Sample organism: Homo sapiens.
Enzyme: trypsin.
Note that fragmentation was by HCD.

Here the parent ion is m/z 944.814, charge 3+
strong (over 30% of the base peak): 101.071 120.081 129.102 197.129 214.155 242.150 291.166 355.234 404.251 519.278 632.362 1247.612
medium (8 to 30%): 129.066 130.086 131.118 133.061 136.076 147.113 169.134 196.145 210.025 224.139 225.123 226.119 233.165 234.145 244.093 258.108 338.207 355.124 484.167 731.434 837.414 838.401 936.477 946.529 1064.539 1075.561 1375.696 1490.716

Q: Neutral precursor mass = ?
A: 2831.420 Da, obtained as 3 × (m/z − 1.00728).

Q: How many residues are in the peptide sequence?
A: The peptide has 25 residues.

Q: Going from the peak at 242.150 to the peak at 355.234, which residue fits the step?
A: For a gap of 113.084, the match is leucine or isoleucine (L/I), with residue mass 113.084.

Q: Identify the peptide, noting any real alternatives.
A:
1. QLLQENEVQFLDKGDENTVIDLGSK, probability 99%

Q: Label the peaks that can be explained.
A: 101.071 -> a1; 120.081 -> immonium F; 129.102 -> y1-H2O; 130.086 -> y1-NH3; 147.113 -> y1; 214.155 -> a2; 224.139 -> b2-H2O; 225.123 -> b2-NH3; 234.145 -> y2; 242.150 -> b2; 244.093 -> int EN; 258.108 -> int QE; 291.166 -> y3; 338.207 -> b3-NH3; 355.234 -> b3; 404.251 -> y4; 519.278 -> y5; 632.362 -> y6; 731.434 -> y7; 837.414 -> b7-H2O; 838.401 -> b7-NH3; 936.477 -> b8-H2O; 946.529 -> y9; 1064.539 -> b9-H2O; 1075.561 -> y10; 1247.612 -> y12; 1375.696 -> y13

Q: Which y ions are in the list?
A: y1, y2, y3, y4, y5, y6, y7, y9, y10, y12 and y13.

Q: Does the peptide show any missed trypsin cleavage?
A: The number of missed sites is 1: after K13.

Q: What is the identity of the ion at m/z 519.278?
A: m/z 519.278: y5, the last 5 residues (DLGSK), charge 1+.

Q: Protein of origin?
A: Fibrinogen-like protein 1 (FGL1, Q08830), residues 53 to 77.